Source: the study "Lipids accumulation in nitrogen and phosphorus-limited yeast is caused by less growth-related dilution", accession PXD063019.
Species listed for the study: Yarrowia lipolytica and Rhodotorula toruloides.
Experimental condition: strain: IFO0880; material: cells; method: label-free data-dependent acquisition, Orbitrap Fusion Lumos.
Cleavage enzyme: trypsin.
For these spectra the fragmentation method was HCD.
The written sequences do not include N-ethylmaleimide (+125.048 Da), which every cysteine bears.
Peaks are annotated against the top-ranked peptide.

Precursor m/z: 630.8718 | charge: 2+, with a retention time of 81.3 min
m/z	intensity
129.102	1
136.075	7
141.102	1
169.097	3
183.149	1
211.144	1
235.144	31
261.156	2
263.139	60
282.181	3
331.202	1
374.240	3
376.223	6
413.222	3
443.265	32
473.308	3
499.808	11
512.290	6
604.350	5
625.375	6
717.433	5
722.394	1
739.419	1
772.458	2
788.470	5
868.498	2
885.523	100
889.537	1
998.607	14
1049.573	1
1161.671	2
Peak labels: y2 261.156; y3 374.240; y4 473.308; y5 604.350; y6 717.433; y7 788.470; y8 885.523; y8 2+ 443.265; y9 998.607; y9 2+ 499.808; y10 1161.671; b2 263.139; b3 376.223; y1-H2O 129.102; y8-NH3 868.498; a2 235.144; int PA-CO 141.102; int PA 169.097; int IP-CO 183.149; int IP 211.144; int IPA 282.181; int PAIM 413.222; int PAIMV 512.290; int PAIMVL 625.375; imm Y 136.075
Peptide: VYIPAIMVLNK
Probability: 99%
Modifications: none; Formula: C60H101N13O14S; Calculated mass: 1259.7312 Da; Bond coverage: 9 of 10; Observed mass: 1259.729 Da; Order taken from the database: N10-K11